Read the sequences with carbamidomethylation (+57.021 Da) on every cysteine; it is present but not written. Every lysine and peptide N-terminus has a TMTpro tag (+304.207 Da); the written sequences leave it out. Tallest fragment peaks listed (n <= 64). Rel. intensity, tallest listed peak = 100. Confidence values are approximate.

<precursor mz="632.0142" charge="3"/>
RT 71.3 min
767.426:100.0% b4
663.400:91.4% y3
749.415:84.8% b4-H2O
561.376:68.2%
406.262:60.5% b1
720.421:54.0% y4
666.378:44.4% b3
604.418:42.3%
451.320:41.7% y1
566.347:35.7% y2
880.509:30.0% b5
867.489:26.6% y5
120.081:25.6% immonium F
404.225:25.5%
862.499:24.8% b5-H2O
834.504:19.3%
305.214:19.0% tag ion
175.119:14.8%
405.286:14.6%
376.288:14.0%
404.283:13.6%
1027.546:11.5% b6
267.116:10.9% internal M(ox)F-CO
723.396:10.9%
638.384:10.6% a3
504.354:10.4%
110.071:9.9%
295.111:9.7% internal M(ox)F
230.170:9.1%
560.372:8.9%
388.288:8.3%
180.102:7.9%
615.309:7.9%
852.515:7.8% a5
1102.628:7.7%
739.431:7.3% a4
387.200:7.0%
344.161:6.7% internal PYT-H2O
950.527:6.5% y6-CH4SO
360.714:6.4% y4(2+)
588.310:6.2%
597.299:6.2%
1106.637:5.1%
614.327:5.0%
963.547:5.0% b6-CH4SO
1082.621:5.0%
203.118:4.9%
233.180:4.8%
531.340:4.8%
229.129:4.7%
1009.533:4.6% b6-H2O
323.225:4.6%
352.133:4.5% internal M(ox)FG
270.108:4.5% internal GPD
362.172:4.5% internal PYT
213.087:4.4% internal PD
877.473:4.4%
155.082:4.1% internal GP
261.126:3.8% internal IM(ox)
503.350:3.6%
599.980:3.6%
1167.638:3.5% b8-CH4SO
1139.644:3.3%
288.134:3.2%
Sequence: TPYTIM(ox)FGPDK (99%)
Modifications: oxidation on M6 | Chemical formula: C75[13C]14H138N14[15N]4O24S | Monoisotopic mass: 1893.0203 Da | Error: +0.2 ppm | Intensity explained: 67% | Cleavages seen: 9 of 10 | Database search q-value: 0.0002 | Source protein: Calnexin (Canx, P35565) | Residues: 184-194 | Observed mass: 1893.021 Da | Order not shown by the fragments: P2-Y3

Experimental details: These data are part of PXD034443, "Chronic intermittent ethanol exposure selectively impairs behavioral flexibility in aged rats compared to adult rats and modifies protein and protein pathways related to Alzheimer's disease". Material from Rattus norvegicus was analysed. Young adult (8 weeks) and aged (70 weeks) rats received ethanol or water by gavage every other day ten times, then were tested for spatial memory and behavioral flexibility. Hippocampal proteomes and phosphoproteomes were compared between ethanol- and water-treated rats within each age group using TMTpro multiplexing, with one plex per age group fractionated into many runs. Sample details: material: hippocampus; time: aged (70 weeks old at start); tmt mix: ethanol gavage and water gavage rats; fraction: 10. Digestion was done with trypsin. Instrument: Q Exactive HF.